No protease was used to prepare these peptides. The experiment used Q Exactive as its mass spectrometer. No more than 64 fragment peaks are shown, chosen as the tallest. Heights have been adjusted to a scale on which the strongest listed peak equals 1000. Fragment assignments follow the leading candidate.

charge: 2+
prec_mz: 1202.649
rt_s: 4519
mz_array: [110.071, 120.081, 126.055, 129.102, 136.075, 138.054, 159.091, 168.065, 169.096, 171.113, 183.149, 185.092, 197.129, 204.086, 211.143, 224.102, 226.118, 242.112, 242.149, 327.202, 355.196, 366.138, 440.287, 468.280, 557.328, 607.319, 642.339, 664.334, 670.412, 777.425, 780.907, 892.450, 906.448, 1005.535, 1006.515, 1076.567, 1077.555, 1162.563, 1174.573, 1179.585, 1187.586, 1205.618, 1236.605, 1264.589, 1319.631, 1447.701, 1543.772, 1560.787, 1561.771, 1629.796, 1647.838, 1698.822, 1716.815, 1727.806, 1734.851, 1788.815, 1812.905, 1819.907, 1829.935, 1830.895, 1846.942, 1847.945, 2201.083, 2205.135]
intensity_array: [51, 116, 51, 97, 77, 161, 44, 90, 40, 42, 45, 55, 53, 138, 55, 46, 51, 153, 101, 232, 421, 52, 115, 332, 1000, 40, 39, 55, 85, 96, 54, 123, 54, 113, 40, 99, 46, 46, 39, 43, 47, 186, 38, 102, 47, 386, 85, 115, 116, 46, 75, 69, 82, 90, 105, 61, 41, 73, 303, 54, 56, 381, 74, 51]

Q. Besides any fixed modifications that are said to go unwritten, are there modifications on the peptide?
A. The answer is no.

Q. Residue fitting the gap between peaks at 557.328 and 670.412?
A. Taking the difference yields 113.084, in agreement with leucine or isoleucine (L/I), residue mass 113.084.

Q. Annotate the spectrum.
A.
ion	m/z
y6+	557.328
y7+ +L	670.412
b2+ +GL	171.113
b7+	664.334
b8+ +L	777.425
b9+ +D	892.450
b10+ +L	1005.535
b11+ +A	1076.567
b12+ +E	1205.618
b14+ +NQ	1447.701
b15+ +L	1560.787
b15++	780.907
b16+ +S	1647.838
b17+ +S	1734.851
b18+ +L	1847.945
b12-H2O+	1187.586
b15-NH3+	1543.772
b16-H2O+	1629.796
b18-H2O+	1829.935
b18-NH3+	1830.895
int(LP-CO)	183.149
int(PS)	185.092
int(LP)	211.143
int(PSG-H2O)	224.102
int(PSG)	242.112
int(QL)	242.149
int(LPSG)	355.196
int(PSGLL)	468.280
imm(H)	110.071

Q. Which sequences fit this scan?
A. GLDALGHLDLAENQLSSLPSGLLA
How sure: 0.90

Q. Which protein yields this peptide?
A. Leucine-rich HEV glycoprotein (Lrg1, Q91XL1), residues 155 to 178.

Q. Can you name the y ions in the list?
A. y6 and y7.